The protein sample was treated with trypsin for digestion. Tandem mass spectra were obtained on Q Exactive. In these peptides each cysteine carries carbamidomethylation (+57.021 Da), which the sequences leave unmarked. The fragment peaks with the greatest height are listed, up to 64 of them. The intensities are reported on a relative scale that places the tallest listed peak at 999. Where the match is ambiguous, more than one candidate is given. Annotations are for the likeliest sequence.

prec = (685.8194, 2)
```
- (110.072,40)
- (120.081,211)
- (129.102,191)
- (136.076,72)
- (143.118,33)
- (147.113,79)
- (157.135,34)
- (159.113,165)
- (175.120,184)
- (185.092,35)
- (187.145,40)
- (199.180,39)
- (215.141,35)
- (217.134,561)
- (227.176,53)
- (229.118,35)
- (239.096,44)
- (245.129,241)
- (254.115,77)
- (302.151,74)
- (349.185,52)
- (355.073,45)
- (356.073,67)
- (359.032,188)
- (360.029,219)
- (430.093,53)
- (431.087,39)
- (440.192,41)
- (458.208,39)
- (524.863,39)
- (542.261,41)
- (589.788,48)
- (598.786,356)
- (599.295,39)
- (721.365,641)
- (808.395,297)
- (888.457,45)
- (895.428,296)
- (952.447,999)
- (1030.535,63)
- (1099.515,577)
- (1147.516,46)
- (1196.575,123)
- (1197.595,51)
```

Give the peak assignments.
F immonium = 120.081, y1 = 175.120, SP internal = 185.092, y2-NH3 = 245.129, b3-H2O = 254.115, PFG internal = 302.151, y3 = 349.185, b5-H2O = 458.208, y11-H2O^2 = 589.788, y11^2 = 598.786, y6 = 721.365, y7 = 808.395, y8 = 895.428, y9 = 952.447, y10 = 1099.515, y11 = 1196.575

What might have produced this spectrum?
SSPFGSSPFQSSR
Confidence: confident, 99%

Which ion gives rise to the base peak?
That's y9 at m/z 952.447, in other words the last 9 residues (GSSPFQSSR), charge 1+.